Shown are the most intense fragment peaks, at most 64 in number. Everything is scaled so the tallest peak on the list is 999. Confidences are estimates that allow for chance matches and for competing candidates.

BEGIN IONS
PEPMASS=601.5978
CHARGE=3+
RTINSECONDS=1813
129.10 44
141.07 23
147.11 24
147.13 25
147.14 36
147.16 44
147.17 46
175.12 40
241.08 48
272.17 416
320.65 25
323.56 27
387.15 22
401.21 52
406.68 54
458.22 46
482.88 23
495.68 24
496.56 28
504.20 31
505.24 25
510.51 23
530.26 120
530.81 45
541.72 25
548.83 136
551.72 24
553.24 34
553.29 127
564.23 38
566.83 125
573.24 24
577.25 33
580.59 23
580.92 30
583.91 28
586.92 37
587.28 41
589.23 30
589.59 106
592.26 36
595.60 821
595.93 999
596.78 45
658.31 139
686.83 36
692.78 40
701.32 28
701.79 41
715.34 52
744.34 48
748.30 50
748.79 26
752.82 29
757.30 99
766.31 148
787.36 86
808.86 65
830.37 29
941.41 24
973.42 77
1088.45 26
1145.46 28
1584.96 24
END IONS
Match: (cam)-EEDRKDGEEQEEPR
P(correct): 0.50
Other possibilities: E(cam)EDRKDGEEQEEPR (0.35)
From protein: DNA (cytosine-5)-methyltransferase 3A (DNMT3A, Q9Y6K1) | Position in protein: 20-33 | Species: Homo sapiens | Observed mass: 1801.772 Da
Marked peaks (first sequence): {"y1": 175.12, "y2": 272.17, "y5-H2O++": 320.65, "int EEQ": 387.15, "y3": 401.21, "b6-H2O++": 406.68, "y11+++": 458.22, "y12+++": 496.56, "y4": 530.26, "b9-H2O++": 564.23, "b9++": 573.24, "precursor-H2O+++": 595.60, "precursor-H2O+++ 13C": 595.93, "y5": 658.31, "y11++": 686.83, "b11-H2O++": 692.78, "b11++": 701.79, "b5": 715.34, "y12++": 744.34, "b12-H2O++": 757.30, "b12++": 766.31, "y6": 787.36, "y13++": 808.86, "b6": 830.37, "y8": 973.42, "y9": 1088.45, "b9": 1145.46}

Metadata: This one is from Homo sapiens. Sample details: material: recombinant DNMT3A1 (1-427) in complex with H3Kc36me2 nucleosomes; treatment: EDC/sulfo-NHS cross-linking; extract: gel bands above DNMT3A1 1-427, tryptic digest. The proteins underwent trypsin digestion. MS/MS acquired on Orbitrap Fusion Lumos.